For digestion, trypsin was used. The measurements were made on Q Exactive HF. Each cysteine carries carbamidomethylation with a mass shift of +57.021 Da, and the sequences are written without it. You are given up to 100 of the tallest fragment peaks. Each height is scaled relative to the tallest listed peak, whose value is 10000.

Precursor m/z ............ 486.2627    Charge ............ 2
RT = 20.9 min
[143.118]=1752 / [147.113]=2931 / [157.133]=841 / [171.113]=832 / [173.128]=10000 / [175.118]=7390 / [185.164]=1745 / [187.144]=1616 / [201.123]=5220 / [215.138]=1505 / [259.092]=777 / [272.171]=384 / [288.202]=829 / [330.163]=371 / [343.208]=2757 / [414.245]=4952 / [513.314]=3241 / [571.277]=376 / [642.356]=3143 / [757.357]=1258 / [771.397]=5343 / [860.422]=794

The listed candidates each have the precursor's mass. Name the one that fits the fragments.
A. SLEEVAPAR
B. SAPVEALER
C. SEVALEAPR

A; SLEEVAPAR.

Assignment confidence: almost certain, 99%
Annotated peaks:
| m/z | ion |
|---|---|
| 143.118 | VA-CO internal |
| 171.113 | VA internal |
| 173.128 | a2+ |
| 175.118 | y1+ |
| 201.123 | b2+ |
| 259.092 | EE internal |
| 330.163 | b3+ |
| 343.208 | y3+ |
| 414.245 | y4+ |
| 513.314 | y5+ |
| 642.356 | y6+ |
| 771.397 | y7+ |